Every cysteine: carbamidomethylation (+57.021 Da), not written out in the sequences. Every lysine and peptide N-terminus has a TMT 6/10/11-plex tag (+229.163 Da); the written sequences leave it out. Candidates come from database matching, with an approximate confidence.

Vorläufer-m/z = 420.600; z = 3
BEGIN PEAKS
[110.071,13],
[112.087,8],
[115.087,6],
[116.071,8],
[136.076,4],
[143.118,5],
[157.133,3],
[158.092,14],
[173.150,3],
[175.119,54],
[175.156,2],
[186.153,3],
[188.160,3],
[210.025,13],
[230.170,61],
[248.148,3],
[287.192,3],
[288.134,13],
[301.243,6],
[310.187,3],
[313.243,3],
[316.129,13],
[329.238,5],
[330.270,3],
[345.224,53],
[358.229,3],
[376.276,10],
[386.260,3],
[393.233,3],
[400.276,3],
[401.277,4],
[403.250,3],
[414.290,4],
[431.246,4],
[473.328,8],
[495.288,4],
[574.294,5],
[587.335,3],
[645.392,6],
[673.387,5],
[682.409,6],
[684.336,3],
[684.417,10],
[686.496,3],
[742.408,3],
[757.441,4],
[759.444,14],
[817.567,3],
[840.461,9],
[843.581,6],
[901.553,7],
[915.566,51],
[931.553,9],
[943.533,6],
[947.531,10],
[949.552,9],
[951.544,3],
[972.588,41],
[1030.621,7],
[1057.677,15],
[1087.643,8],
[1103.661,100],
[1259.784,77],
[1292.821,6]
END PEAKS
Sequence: VKGGDGIR (highly likely, 95%)
Molecular formula: C49[13C]8H100N14[15N]2O15
From protein: LIM and cysteine-rich domains protein 1 (LMCD1, Q9NZU5)
Residues: 85-92
Protein's organism: Homo sapiens
Residues whose order the peaks leave open: G3-D5
Annotation:
BEGIN PEAKS
[110.071,13] [?],
[112.087,8] [Imm-R-NH3],
[115.087,6] [?],
[116.071,8] [?],
[136.076,4] [?],
[143.118,5] [?],
[157.133,3] [?],
[158.092,14] [y1-NH3],
[173.150,3] [?],
[175.119,54] [y1],
[175.156,2] [?],
[186.153,3] [?],
[188.160,3] [?],
[210.025,13] [?],
[230.170,61] [tag ion],
[248.148,3] [?],
[287.192,3] [?],
[288.134,13] [?],
[301.243,6] [a1],
[310.187,3] [?],
[313.243,3] [?],
[316.129,13] [?],
[329.238,5] [b1],
[330.270,3] [?],
[345.224,53] [y3],
[358.229,3] [?],
[376.276,10] [?],
[386.260,3] [?],
[393.233,3] [?],
[400.276,3] [?],
[401.277,4] [?],
[403.250,3] [?],
[414.290,4] [?],
[431.246,4] [?],
[473.328,8] [?],
[495.288,4] [?],
[574.294,5] [y6],
[587.335,3] [internal KGGD],
[645.392,6] [?],
[673.387,5] [?],
[682.409,6] [?],
[684.336,3] [?],
[684.417,10] [?],
[686.496,3] [b2],
[742.408,3] [?],
[757.441,4] [?],
[759.444,14] [?],
[817.567,3] [?],
[840.461,9] [?],
[843.581,6] [?],
[901.553,7] [?],
[915.566,51] [b5],
[931.553,9] [y7],
[943.533,6] [?],
[947.531,10] [?],
[949.552,9] [?],
[951.544,3] [?],
[972.588,41] [b6],
[1030.621,7] [?],
[1057.677,15] [?],
[1087.643,8] [?],
[1103.661,100] [?],
[1259.784,77] [parent],
[1292.821,6] [?]
END PEAKS

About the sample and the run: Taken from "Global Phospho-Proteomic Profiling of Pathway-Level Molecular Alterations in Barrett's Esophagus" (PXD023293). The sample originates from Homo sapiens. The sample: material: esophageal biopsy; multiplexed: Barrett's esophagus, paired adjacent normal and non-Barrett's control biopsies. The proteins were cleaved with trypsin. Instrument: Q Exactive HF-X. Charge deconvolution was applied to those fragments whose charge was readable.